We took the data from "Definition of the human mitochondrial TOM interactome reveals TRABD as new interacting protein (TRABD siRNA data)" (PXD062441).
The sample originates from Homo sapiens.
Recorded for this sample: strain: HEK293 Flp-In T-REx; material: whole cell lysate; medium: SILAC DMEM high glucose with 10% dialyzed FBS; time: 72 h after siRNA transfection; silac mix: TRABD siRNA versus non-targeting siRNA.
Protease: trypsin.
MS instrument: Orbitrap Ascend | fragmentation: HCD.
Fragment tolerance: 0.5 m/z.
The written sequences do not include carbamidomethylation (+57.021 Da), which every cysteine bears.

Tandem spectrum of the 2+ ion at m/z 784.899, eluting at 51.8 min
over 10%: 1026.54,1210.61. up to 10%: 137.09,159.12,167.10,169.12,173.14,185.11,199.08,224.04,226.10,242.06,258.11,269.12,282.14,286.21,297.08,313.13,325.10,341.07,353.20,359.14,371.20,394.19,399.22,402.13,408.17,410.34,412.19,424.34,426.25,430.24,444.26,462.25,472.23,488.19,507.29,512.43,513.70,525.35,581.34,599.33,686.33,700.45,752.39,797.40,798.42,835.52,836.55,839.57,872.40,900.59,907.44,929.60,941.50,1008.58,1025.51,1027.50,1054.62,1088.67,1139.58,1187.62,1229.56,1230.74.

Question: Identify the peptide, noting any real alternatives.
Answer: ATSVALPGWSPSETR(+10)
Assignment confidence: almost certain, 99%

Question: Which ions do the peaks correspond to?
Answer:
immonium W: 159.12
y1-H2O: 167.10
b2: 173.14
y1: 185.11
b3-H2O: 242.06
y2-NH3: 269.12
y2: 286.21
b4: 359.14
b5-H2O: 412.19
b5: 430.24
b6-H2O: 525.35
y5-H2O: 581.34
y5: 599.33
y6: 686.33
y7: 872.40
y8: 929.60
y9-H2O: 1008.58
y9: 1026.54
y9 M+1: 1027.50
y10: 1139.58
y11: 1210.61

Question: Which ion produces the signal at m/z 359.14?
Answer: m/z 359.14 is labelled b4, which refers to the first 4 residues (ATSV), charge 1+.